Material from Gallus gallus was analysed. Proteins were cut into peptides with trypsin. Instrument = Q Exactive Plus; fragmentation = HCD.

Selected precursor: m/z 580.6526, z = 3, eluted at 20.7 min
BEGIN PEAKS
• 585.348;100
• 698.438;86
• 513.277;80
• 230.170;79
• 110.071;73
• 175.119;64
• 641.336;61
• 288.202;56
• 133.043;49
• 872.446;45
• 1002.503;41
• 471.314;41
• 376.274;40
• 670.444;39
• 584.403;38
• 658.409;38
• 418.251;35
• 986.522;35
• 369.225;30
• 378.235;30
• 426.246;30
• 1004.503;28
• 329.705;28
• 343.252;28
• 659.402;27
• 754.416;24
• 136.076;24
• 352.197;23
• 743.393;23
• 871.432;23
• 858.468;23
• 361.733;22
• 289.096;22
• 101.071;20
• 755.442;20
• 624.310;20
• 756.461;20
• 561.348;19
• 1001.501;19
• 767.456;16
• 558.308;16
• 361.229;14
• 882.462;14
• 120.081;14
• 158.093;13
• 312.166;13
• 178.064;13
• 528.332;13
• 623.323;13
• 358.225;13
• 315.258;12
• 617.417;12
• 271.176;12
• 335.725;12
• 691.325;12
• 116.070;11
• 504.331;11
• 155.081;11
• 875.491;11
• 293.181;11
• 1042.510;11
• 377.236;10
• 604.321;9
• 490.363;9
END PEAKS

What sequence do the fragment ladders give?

Precursor: m/z 580.6526; charge: 3+; neutral mass: 1738.936 Da.

y series, C-terminal end first, starting from the mass of water plus a proton (19.018):
y1 175.119: +156.101 = R
y3 369.225: +194.106 = perhaps P + P
y4 426.246: +57.021 = G
y5 513.277: +87.031 = S
y6 641.336: +128.059 = Q
y7 754.416: +113.080 = L/I
y8 882.462: +128.046 = Q
y9 1042.510: +160.048 = C(+57.02)
Taking the last y ion from MH+ leaves 697.43 = an unassigned stretch

The b ladder begins at 1.007 (a proton) and is read from the N-terminus:
b1 343.252: +342.245 = L/I with the terminal +229.16
b2 471.314: +128.062 = Q
b3 528.332: +57.018 = G
b4 585.348: +57.016 = G
b5 698.438: +113.090 = L/I
b6 858.468: +160.030 = C(+57.02)
b7 986.522: +128.054 = Q

Sequence with mass gaps: [TMT6plex]-LQGGLC[Carbamidomethyl]QLQSG[194.106 Da]R. L is written for L/I.

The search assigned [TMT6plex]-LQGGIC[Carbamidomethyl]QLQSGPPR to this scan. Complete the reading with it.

- PP: calculated 194.106, observed 194.106
Its calculated mass is 1738.935 Da, and the precursor gives 1738.936.

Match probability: 0.99
Fragment annotation:
Q immonium 101.071
C(cam) immonium 133.043
int GP 155.081
y_1-17 158.093
y_1 175.119
intact tag 230.170
int C[Carbamidomethyl]Q 289.096
y_6-18^2 312.166
a_1 315.258
b_1 343.252
y_3-17 352.197
y_3 369.225
y_4 426.246
b_2 471.314
y_5 513.277
b_3 528.332
b_4 585.348
y_6-18 623.323
y_6-17 624.310
y_6 641.336
a_5 670.444
b_5 698.438
y_7 754.416
b_6 858.468
y_8 882.462
b_7 986.522
y_9 1042.510